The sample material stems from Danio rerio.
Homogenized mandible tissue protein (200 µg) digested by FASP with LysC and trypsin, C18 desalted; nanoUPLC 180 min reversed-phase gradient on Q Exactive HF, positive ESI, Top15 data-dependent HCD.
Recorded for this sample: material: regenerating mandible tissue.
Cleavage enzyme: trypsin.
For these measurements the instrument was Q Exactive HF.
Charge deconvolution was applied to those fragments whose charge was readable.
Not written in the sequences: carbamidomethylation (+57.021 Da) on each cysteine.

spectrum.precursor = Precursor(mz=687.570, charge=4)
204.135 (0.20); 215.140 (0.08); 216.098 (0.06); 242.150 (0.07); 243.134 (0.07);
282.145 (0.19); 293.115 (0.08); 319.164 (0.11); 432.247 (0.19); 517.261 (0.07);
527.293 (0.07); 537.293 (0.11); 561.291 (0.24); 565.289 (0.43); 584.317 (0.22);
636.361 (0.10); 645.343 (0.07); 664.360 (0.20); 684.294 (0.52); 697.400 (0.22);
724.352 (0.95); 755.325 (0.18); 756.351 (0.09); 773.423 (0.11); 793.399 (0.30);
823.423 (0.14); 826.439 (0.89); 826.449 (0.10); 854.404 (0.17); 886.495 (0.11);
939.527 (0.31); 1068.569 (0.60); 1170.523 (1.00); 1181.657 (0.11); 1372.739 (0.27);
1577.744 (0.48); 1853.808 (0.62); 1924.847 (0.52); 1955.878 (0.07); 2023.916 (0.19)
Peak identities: 204.14 is y2, 319.16 is y3, 432.25 is y4, 561.29 is y5, 724.35 is y6, 823.42 is y7, 1577.74 is y14, 565.29 is b5, 664.36 is b6, 793.40 is b7, 1170.52 is b10, 1853.81 is b16, 1924.85 is b17, 2023.92 is b18, 537.29 is a5, 636.36 is a6, 215.14 is internal EL-CO, 243.13 is internal EL, 293.12 is internal YE, 684.29 is internal PRDAED
What it could be: {"RGFGFVEFDDPRDAEDAVYELDGK": "90%"}
PTMs: none
Molecular formula: C122H175N31O42
Monoisotopic mass: 2746.2511 Da
Share of listed intensity explained: 62%
Bonds covered: 11 of 23
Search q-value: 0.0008
From protein: Serine/arginine-rich splicing factor 5 (srsf5b, Q6DHJ0)
Measured neutral mass: 2746.251 Da
Stretches of unproven order: R1-F5, F8-D10, P11-D16, G23-K24